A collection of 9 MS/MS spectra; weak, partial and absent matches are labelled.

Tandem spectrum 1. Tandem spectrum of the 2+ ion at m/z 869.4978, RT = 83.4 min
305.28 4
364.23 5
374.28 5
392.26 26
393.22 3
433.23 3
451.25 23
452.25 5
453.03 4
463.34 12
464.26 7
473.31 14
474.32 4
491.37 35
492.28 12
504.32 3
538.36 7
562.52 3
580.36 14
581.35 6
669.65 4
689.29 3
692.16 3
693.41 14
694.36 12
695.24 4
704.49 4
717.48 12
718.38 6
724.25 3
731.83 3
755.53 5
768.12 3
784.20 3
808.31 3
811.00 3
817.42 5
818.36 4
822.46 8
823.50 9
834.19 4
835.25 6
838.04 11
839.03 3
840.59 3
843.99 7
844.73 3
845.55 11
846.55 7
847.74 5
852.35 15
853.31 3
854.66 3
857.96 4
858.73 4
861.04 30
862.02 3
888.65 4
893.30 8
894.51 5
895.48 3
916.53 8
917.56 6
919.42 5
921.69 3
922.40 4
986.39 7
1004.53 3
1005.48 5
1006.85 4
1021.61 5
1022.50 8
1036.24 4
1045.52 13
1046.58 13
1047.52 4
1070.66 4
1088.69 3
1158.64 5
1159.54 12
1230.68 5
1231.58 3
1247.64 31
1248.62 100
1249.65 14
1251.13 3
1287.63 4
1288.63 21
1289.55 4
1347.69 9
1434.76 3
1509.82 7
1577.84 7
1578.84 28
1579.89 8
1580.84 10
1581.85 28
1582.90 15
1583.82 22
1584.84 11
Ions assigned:
451.25  y1 +K[TMTpro]
580.36  y2 +E
693.41  y3 +L
822.46  y4 +E
1021.61  y6 +QA
1247.64  y8 +PE
392.26  b1 +[TMTpro]-S
491.37  b2 +V
717.48  b4 +PE
845.55  b5 +Q
916.53  b6 +A
1045.52  b7 +E
1158.64  b8 +L
1287.63  b9 +E
1004.53  y6-NH3
1230.68  y8-NH3
473.31  b2-H2O
364.23  a1
463.34  a2
817.42  a5
393.22  b1 iso1
452.25  y1 iso1
492.28  b2 iso1
581.35  y2 iso1
718.38  b4 iso1
917.56  b6 iso1
1231.58  y8-NH3 iso1
Call: [TMTpro]-SVPEQAELEK[TMTpro]
Certainty: 99%
Intensity explained: 33% | Species: Homo sapiens | Neutral mass: 1736.981 Da | Order not shown by the fragments: P3-E4

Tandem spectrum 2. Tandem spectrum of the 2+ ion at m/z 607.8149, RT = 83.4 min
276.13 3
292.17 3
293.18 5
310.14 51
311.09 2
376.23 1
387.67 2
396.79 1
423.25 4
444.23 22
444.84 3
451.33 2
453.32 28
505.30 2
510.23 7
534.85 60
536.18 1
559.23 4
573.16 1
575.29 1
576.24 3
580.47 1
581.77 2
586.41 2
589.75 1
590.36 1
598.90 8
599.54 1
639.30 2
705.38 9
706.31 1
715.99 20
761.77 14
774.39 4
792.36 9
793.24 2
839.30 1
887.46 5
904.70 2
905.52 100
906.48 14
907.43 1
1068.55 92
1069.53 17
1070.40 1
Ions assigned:
310.14  y2 +YQ
423.25  y3 +L
510.23  y4 +S
576.24  b3 +[TMTpro]-AEA
705.38  b4 +E
792.36  b5 +S
905.52  b6 +L
1068.55  b7 +Y
292.17  y2-H2O
293.18  y2-NH3
559.23  b3-NH3
774.39  b5-H2O
887.46  b6-H2O
598.90  precursor-H2O++
706.31  b4 iso1
793.24  b5 iso1
906.48  b6 iso1
1069.53  b7 iso1
Call: [TMTpro]-AEAESLYQ
Certainty: 99%
Intensity explained: 65% | Species: Homo sapiens | Neutral mass: 1213.615 Da | Order not shown by the fragments: A1-A3

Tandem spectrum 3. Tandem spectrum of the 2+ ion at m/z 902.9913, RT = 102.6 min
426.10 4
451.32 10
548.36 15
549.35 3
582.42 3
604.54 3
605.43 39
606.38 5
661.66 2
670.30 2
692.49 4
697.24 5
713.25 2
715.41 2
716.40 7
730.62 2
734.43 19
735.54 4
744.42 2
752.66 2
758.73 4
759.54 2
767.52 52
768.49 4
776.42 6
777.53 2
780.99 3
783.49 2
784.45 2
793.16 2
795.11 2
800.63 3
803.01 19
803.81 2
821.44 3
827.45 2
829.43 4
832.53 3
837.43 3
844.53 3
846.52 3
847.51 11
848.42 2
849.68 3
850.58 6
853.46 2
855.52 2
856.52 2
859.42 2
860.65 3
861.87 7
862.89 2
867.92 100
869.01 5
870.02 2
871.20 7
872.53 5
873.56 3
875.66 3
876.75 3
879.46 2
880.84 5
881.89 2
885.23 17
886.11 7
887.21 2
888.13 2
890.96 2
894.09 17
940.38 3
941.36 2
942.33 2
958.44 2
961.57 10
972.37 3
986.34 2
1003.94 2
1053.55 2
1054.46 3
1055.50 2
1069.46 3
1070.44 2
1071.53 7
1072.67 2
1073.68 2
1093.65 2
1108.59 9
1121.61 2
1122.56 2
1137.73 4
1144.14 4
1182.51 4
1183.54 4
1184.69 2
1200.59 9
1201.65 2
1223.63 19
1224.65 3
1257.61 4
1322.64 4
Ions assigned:
451.32  y1 +K[TMTpro]
548.36  y2 +P
605.43  y3 +G
734.43  y4 +E
847.51  y5 +L
961.57  y6 +N
1108.59  y7 +F
1223.63  y8 +D
1322.64  y9 +V
767.52  y11++ +PN
803.01  y12++ +A
582.42  b6
844.53  b8 +DF
958.44  b9 +N
1071.53  b10 +L
1200.59  b11 +E
1257.61  b12 +G
716.40  y4-H2O
827.45  b8-NH3
940.38  b9-H2O
1053.55  b10-H2O
1182.51  b11-H2O
1183.54  b11-NH3
894.09  precursor-H2O++
549.35  y2 iso1
606.38  y3 iso1
735.54  y4 iso1
848.42  y5 iso1
1072.67  b10 iso1
1184.69  b11-NH3 iso1
1201.65  b11 iso1
1224.65  y8 iso1
Call: ISAPNVDFNLEGPK[TMTpro]
Certainty: 99%
Intensity explained: 48% | Species: Homo sapiens | Neutral mass: 1803.968 Da | Order not shown by the fragments: I1-S2, P4-N5

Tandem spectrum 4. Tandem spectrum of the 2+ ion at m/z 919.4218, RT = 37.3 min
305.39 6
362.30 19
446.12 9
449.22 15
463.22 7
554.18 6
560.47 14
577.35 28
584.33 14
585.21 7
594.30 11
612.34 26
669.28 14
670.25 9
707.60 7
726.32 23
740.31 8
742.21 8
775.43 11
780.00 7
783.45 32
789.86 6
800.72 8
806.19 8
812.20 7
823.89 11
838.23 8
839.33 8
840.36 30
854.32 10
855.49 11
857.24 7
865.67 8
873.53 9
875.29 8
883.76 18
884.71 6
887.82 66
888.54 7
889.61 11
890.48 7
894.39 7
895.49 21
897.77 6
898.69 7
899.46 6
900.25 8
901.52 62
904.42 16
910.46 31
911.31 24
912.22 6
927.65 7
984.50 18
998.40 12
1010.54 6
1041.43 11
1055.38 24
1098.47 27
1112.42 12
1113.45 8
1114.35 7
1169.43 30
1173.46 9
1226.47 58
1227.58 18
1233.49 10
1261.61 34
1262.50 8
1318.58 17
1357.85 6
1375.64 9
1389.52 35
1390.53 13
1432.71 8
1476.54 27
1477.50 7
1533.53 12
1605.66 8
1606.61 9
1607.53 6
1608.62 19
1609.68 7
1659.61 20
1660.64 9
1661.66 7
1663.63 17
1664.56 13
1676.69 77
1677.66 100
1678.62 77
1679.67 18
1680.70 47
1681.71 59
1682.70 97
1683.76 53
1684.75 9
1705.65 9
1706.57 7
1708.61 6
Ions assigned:
463.22  y5
577.35  y7 +GG
740.31  y8 +Y
854.32  y10 +GG
911.31  y11 +G
998.40  y12 +S
1055.38  y13 +G
1112.42  y14 +G
1169.43  y15 +G
1226.47  y16 +G
1389.52  y17 +Y
1476.54  y18 +S
362.30  b1 +[TMTpro]-G
449.22  b2 +S
612.34  b3 +Y
669.28  b4 +G
726.32  b5 +G
783.45  b6 +G
840.36  b7 +G
984.50  b9 +SG
1041.43  b10 +G
1098.47  b11 +G
1261.61  b12 +Y
1318.58  b13 +G
1375.64  b14 +G
1432.71  b15 +G
1663.63  b18 +SGS
446.12  y5-NH3
894.39  y11-NH3
594.30  b3-H2O
584.33  a3
1233.49  a12
910.46  precursor-H2O++
912.22  y11 iso1
1113.45  y14 iso1
1227.58  y16 iso1
1262.50  b12 iso1
1390.53  y17 iso1
1477.50  y18 iso1
1664.56  b18 iso1
Call: [TMTpro]-GSYGGGGSGGGYGGGSGSR
Certainty: 99%
Intensity explained: 40% | Species: Homo sapiens | Neutral mass: 1836.829 Da | Order not shown by the fragments: S16-S18

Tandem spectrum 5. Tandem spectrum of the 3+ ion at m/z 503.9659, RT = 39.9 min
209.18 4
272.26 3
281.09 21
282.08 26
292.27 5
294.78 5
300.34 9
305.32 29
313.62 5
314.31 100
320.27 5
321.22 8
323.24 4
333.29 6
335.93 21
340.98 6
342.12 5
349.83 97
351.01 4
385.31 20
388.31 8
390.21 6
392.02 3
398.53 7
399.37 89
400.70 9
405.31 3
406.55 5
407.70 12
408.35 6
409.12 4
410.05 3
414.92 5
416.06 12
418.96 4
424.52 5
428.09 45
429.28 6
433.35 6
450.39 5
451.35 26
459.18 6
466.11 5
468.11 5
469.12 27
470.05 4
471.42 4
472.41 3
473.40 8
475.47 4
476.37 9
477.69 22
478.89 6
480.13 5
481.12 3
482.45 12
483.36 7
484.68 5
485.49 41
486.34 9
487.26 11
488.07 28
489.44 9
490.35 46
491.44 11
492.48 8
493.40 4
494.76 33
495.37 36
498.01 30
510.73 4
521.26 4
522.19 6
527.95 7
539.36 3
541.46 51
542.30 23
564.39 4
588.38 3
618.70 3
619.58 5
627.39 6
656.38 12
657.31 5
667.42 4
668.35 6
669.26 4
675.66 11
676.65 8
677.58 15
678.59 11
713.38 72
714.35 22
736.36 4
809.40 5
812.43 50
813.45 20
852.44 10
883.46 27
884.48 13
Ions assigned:
541.46  y5
656.38  y6 +D
713.38  y7 +G
812.43  y8 +V
883.46  y9 +A
510.73  y10++ +H
490.35  b2 +[TMTpro]-KG
627.39  b3 +H
314.31  b3++
349.83  b4++ +A
399.37  b5++ +V
485.49  b7++ +GD
668.35  b11++
476.37  b7-H2O++
405.31  a1
428.09  y4 or b6++
498.01  precursor-H2O+++
491.44  b2 iso1
542.30  y5 iso1
657.31  y6 iso1
714.35  y7 iso1
813.45  y8 iso1
884.48  y9 iso1
Call: [TMTpro]-KGHAVGDIPGVR
Certainty: 80%
Other candidates: K[TMTpro]GHAVGDIPGVR, probability 15%
The fragments leave the site open.
Species: Homo sapiens | Neutral mass: 1508.876 Da

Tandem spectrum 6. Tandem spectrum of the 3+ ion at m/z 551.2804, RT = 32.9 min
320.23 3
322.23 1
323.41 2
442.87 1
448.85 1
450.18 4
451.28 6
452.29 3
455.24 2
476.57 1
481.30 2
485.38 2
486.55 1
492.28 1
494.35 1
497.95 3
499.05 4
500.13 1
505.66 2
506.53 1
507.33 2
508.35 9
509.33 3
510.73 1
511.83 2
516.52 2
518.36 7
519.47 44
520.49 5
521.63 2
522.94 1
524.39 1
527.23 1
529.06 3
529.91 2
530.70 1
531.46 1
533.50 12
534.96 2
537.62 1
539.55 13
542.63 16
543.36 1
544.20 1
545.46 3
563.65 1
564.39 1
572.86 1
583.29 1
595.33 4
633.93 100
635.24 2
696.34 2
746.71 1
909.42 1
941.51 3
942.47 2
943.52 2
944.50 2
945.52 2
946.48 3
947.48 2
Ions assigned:
451.28  y1 +K[TMTpro]
508.35  y2 +G
595.33  y3 +S
696.34  y11++
545.46  precursor-H2O+++
452.29  y1 iso1
509.33  y2 iso1
Call: LM[Oxidation]ELHGEGSSSGK[TMTpro]
Certainty: 25%
Neutral mass: 1650.819 Da

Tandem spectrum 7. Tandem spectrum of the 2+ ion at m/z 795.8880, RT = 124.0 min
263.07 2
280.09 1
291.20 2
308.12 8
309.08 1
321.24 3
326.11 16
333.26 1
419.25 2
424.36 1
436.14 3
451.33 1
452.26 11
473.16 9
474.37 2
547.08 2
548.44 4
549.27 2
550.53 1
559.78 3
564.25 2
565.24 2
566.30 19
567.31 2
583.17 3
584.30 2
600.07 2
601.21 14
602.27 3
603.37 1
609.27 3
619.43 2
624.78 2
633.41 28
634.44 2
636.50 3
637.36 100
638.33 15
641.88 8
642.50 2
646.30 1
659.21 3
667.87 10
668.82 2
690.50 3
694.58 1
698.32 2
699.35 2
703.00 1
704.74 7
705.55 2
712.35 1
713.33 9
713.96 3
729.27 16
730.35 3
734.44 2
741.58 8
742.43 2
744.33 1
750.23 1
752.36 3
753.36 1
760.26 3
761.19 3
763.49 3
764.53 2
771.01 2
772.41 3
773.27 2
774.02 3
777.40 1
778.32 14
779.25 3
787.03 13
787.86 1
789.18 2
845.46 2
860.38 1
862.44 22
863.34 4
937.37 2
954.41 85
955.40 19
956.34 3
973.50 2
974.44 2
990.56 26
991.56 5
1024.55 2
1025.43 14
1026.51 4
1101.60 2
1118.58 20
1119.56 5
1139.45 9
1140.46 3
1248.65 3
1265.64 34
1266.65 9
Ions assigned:
326.11  y2 +C[Carbamidomethyl]F
473.16  y3 +F
601.21  y4 +Q
729.27  y5 +Q
954.41  y8 +PGA
1025.43  y9 +A
1139.45  y10 +N
452.26  b1 +[TMTpro]-F
566.30  b2 +N
637.36  b3 +A
734.44  b4 +P
862.44  b6 +GA
990.56  b7 +Q
1118.58  b8 +Q
1265.64  b9 +F
308.12  y2-H2O
583.17  y4-H2O
548.44  b2-H2O
1248.65  b9-NH3
609.27  a3
763.49  a5
787.03  precursor-H2O++
567.31  b2 iso1
602.27  y4 iso1
638.33  b3 iso1
730.35  y5 iso1
863.34  b6 iso1
955.40  y8 iso1
991.56  b7 iso1
1026.51  y9 iso1
1119.56  b8 iso1
1140.46  y10 iso1
1266.65  b9 iso1
Call: [TMTpro]-FNAPGAQQFC[Carbamidomethyl]F
Certainty: 99%
Intensity explained: 72% | Neutral mass: 1589.761 Da | Order not shown by the fragments: G5-A6, C10-F11

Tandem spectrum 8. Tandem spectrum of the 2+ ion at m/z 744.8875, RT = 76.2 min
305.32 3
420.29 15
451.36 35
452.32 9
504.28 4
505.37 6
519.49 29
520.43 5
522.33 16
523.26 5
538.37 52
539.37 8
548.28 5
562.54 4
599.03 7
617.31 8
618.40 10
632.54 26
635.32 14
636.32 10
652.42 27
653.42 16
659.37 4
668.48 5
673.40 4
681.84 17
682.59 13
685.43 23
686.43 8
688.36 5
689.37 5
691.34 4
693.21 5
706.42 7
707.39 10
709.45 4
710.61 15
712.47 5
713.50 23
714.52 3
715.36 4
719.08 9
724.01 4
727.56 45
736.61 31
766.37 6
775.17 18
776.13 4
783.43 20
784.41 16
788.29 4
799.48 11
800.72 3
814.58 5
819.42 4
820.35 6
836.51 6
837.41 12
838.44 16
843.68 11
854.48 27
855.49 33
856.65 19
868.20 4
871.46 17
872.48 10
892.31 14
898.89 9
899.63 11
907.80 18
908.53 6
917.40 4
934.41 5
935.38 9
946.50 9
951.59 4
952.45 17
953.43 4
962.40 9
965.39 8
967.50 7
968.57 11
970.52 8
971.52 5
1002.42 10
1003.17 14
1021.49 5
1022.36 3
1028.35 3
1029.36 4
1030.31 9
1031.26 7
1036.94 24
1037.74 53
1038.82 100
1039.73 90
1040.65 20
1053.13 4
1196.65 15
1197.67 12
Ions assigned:
451.36  y1 +K[TMTpro]
538.37  y2 +S
652.42  y3 +N
783.43  y4 +M
854.48  y5 +A
967.50  y6 +I
1038.82  y7 +A
522.33  b5
635.32  b6 +I
706.42  b7 +A
837.41  b8 +M
951.59  b9 +N
766.37  y4-NH3
836.51  y5-H2O
504.28  b5-H2O
617.31  b6-H2O
688.36  b7-H2O
819.42  b8-H2O
934.41  b9-NH3
1021.49  b10-NH3
452.32  y1 iso1
523.26  b5 iso1
539.37  y2 iso1
1022.36  b10-NH3 iso1
Call: FTDSAIAMNSK[TMTpro]
Certainty: 99%
Intensity explained: 29% | Species: Homo sapiens | Neutral mass: 1487.760 Da | Order not shown by the fragments: F1-S4

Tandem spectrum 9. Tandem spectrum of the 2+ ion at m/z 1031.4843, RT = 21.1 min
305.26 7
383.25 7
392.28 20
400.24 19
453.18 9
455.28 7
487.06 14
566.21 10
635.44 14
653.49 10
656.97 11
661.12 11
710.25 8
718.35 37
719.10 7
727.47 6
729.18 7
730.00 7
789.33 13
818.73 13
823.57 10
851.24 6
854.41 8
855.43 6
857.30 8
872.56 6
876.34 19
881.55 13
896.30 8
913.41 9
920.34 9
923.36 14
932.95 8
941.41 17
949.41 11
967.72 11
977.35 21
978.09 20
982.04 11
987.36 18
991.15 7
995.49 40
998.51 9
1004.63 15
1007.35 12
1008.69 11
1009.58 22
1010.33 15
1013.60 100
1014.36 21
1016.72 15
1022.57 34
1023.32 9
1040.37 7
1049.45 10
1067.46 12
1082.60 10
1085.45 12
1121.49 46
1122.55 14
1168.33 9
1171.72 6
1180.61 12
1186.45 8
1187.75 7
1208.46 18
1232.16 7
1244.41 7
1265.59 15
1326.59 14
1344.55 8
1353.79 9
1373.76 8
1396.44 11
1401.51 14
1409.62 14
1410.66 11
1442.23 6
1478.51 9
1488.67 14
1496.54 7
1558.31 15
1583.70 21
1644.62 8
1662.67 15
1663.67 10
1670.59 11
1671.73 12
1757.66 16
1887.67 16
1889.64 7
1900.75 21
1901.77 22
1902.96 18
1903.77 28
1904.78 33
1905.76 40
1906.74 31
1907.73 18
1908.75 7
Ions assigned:
400.24  y4
718.35  y8
789.33  y9 +A
876.34  y10 +S
977.35  y11 +T
1121.49  y13 +GS
1208.46  y14 +S
1265.59  y15 +G
1409.62  y17 +GS
1496.54  y18 +S
1583.70  y19 +S
1670.59  y20 +S
392.28  b1 +[TMTpro]-S
566.21  b3 +SS
710.25  b5 +SG
854.41  b7 +SG
941.41  b8 +S
998.51  b9 +G
1085.45  b10 +S
1186.45  b11 +T
1344.55  b13 +SA
1401.51  b14 +G
1488.67  b15 +S
1662.67  b17 +SS
1887.67  b20 +PGA
383.25  y4-NH3
923.36  b8-H2O
1067.46  b10-H2O
1326.59  b13-H2O
1644.62  b17-H2O
913.41  a8
1373.76  a14
1022.57  precursor-H2O++
1122.55  y13 iso1
1410.66  y17 iso1
1663.67  b17 iso1
1671.73  y20 iso1
Call: [TMTpro]-SSSSGSGSGSTSAGSSSPGAR
Certainty: 99%
Intensity explained: 38% | Species: Homo sapiens | Neutral mass: 2060.954 Da | Order not shown by the fragments: P18-A20

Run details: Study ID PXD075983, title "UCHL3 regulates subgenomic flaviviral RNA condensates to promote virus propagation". The specimen is from Homo sapiens. Recorded for this sample: strain: HEK293; material: streptavidin pulldown of cell lysate; extract: biotinylated proteins (BASU proximity labelling, streptavidin enrichment); mixed conditions: ZIKV sfRNA-BoxB or control RNA motif, Zika virus or mock infection. Enzyme: trypsin. Setup: Q Exactive HF, CID. Fragment masses are of low resolution, good to about 0.5 m/z.